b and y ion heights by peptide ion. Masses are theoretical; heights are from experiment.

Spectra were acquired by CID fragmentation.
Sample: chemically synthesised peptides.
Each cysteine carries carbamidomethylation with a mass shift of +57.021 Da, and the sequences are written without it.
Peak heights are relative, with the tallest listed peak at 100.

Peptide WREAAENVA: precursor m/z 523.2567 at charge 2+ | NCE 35
189.12	1	y2
343.19	3	b2
429.20	9	b7++
472.23	2	b3
478.73	100	b8++
503.25	5	y5
543.27	2	b4
614.30	4	b5
703.33	2	y7
743.35	6	b6
857.39	10	b7

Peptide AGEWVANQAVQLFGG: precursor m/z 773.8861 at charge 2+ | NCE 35
258.11	3	b3
280.13	17	y3
393.21	17	y4
444.19	11	b4
521.27	69	y5
543.26	47	b5
614.29	28	b6
620.34	39	y6
691.38	33	y7
728.34	44	b7
819.44	14	y8
856.39	19	b8
927.43	19	b9
933.48	28	y9
1004.52	47	y10
1026.50	100	b10
1103.58	11	y11
1154.56	53	b11
1267.64	78	b12
1289.66	3	y12

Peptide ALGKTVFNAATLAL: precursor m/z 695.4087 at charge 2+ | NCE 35
316.22	3	y3
370.24	5	b4
417.27	11	y4
451.76	3	b9++
471.29	4	b5
487.28	2	b10++
488.31	13	y5
537.80	14	b11++
559.34	4	y6
570.36	19	b6
594.34	43	b12++
603.35	8	y12++
629.86	100	b13++
659.89	3	y13++
673.39	32	y7
717.43	9	b7
820.46	15	y8
831.47	7	b8
902.51	27	b9
919.52	3	y9
973.55	33	b10
1020.57	2	y10
1074.59	16	b11
1187.68	13	b12
1205.69	2	y12

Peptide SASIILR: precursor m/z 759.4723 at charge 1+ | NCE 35
246.11	33	b3
288.20	22	y2
359.19	89	b4
401.29	28	y3
472.28	100	b5
514.37	33	y4
585.36	39	b6
601.40	33	y5
672.44	17	y6

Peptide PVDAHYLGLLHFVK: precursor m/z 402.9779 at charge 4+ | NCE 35
147.11	11	y1
197.13	9	b2
246.18	33	y2
260.63	31	b5++
265.66	26	y4++
312.16	34	b3
322.20	10	y5++
342.16	21	b6++
363.89	14	y9+++
378.74	5	y6++
383.19	8	b4
393.25	32	y3
406.22	5	b11+++
407.25	12	y7++
409.57	10	y10+++
427.21	10	b8++
433.25	100	y11+++
455.24	30	b12+++
463.79	37	y8++
471.59	100	y12+++
483.76	17	b9++
488.27	13	b13+++
504.62	83	y13+++
520.25	22	b5
530.31	25	y4
540.30	4	b10++
545.33	47	y9++
608.83	13	b11++
613.86	8	y10++
643.39	11	y5
649.37	2	y11++
683.31	5	b6
706.89	4	y12++
756.48	2	y6
813.50	13	y7
853.42	2	b8
966.50	9	b9

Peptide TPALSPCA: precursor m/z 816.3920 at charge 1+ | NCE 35
250.09	10	y2
270.14	5	b3
347.14	100	y3
383.23	8	b4
434.17	67	y4
470.26	81	b5
547.25	10	y5
567.31	3	b6
618.29	7	y6
715.34	4	y7
727.34	15	b7

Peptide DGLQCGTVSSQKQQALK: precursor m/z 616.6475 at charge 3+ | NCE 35
286.14	9	b3
414.20	4	b4
465.77	5	y8++
509.29	6	y9++
558.82	12	y10++
574.23	5	b5
587.35	1	y5
609.35	2	y11++
637.86	23	y12++
715.45	1	y6
717.87	100	y13++
781.90	86	y14++
831.37	1	b8
838.44	5	y15++

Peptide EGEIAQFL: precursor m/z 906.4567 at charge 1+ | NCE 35
279.17	3	y2
316.11	2	b3
407.23	10	y3
429.20	3	b4
478.27	8	y4
500.24	10	b5
591.35	7	y5
628.29	42	b6
720.39	2	y6
775.36	100	b7
777.41	1	y7

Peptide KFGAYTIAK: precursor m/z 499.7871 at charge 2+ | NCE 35
147.11	2	y1
218.15	3	y2
276.17	5	b2
404.23	1	b4
432.28	1	y4
435.74	2	y8++
595.34	4	y5
666.38	3	y6
668.34	1	b6
723.40	44	y7
781.42	7	b7
852.46	14	b8
870.47	100	y8

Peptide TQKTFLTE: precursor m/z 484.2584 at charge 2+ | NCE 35
148.06	16	y1
230.11	43	b2
249.11	52	y2
358.21	7	b3
360.21	5	b6++
362.19	11	y3
410.73	25	b7++
433.73	11	y7++
459.26	7	b4
509.26	5	y4
606.32	9	b5
610.31	11	y5
719.41	59	b6
738.40	100	y6
820.46	39	b7